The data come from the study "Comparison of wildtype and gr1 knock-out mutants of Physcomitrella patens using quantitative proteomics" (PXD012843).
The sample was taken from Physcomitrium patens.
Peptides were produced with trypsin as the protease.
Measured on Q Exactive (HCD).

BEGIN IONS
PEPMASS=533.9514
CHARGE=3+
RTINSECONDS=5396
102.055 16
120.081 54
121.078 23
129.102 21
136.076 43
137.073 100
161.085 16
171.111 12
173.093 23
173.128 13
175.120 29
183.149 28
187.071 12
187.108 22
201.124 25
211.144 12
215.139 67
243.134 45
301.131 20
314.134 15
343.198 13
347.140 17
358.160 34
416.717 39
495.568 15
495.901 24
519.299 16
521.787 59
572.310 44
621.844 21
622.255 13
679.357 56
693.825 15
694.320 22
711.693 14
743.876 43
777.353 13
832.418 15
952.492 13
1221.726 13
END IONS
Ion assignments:
215.139 a2
521.787 y9 2+
679.357 y12 2+
243.134 b2
572.310 y10 2+
743.876 y13 2+
416.717 y7 2+
358.160 b3
175.120 y1
183.149 int. PI-CO
201.124 int. VT
621.844 y11 2+
102.055 Imm-E
519.299 y4
314.134 int. PTD
832.418 y7
173.128 int. VT-CO
211.144 int. PI
Plausible peptides: {"IEDVTPIPTDSTRR": "very high"}
Formula: C67H114N20O25
Cleavages seen: 8 of 13